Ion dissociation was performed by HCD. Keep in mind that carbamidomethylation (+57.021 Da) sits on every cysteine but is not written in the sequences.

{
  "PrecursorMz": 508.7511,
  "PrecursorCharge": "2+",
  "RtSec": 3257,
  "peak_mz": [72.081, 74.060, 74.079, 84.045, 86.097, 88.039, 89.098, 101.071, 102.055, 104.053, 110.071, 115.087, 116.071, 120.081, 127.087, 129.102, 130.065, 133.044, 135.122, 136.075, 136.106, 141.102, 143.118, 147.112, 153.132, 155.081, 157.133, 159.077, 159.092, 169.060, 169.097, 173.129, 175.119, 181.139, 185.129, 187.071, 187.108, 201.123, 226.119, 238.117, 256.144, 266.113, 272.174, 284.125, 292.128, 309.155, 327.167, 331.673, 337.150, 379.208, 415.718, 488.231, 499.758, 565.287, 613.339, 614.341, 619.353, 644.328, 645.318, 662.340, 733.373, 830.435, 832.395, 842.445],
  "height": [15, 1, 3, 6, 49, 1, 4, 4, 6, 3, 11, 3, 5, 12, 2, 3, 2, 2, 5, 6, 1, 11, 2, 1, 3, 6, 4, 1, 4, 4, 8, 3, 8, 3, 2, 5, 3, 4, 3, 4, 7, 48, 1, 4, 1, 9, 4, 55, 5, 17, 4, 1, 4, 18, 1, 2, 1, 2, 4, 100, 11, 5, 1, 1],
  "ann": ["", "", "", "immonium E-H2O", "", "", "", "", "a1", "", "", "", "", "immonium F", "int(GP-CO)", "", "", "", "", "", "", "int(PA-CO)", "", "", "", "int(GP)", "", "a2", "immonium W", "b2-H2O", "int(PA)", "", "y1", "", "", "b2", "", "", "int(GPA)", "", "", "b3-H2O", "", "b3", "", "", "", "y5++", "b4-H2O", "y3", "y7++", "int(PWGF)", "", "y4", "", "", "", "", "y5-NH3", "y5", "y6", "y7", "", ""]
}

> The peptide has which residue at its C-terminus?
Arginine (R)

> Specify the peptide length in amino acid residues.
The peptide has 9 residues.

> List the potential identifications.
1. EGPAPWGFR, probability 99%

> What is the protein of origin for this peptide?
PDZ and LIM domain protein 7 (PDLIM7, Q9NR12), residues 9 to 17.

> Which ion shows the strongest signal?
m/z 662.340 is assigned as y5, that is, the last 5 residues (PWGFR), charge 1+.

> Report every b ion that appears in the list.
b2 and b3.

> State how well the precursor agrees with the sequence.
The mass error is +0.1 ppm, as the calculated m/z is 508.7511.